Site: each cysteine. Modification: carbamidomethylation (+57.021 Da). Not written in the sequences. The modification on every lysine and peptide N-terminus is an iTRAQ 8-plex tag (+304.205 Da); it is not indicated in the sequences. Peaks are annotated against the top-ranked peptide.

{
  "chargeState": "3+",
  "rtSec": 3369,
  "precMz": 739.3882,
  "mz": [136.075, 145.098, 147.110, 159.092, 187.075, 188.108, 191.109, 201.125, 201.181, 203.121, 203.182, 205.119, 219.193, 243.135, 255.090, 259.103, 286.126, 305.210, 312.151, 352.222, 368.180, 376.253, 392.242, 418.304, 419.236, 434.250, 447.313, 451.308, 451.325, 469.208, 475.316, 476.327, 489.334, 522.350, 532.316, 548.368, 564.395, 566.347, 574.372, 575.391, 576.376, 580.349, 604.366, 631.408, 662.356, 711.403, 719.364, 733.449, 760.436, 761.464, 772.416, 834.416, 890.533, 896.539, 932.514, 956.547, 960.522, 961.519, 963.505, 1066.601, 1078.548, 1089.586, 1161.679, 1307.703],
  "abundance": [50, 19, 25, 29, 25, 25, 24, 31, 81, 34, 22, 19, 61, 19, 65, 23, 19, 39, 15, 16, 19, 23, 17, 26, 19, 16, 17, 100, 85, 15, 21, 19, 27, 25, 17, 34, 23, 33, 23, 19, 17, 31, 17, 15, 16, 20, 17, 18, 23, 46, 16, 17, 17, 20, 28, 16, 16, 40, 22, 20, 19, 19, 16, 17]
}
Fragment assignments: 451.325 y1 | 662.356 y9^2 | 418.304 b1 | 576.376 b3
Leading candidate: LGTLFGNSDNNQSIK (strong, 90%)
Modifications: only the fixed ones | Monoisotopic mass: 2215.2058 Da | Precursor mass error: -28.4 ppm | Intensity explained: 8% | Cleavages seen: 4 of 14 | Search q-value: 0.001 | From protein: Uncharacterized protein (Ahy_B01g052184, A0A445ANT2) | Organism: Arachis hypogaea | Measured neutral mass: 2215.143 Da | Order taken from the database: G2-T3, L4-G6, N7-I14

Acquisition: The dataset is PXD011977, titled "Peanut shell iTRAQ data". Taxonomy: Arachis hypogaea. Digestion was done with trypsin. Acquired on TripleTOF 5600.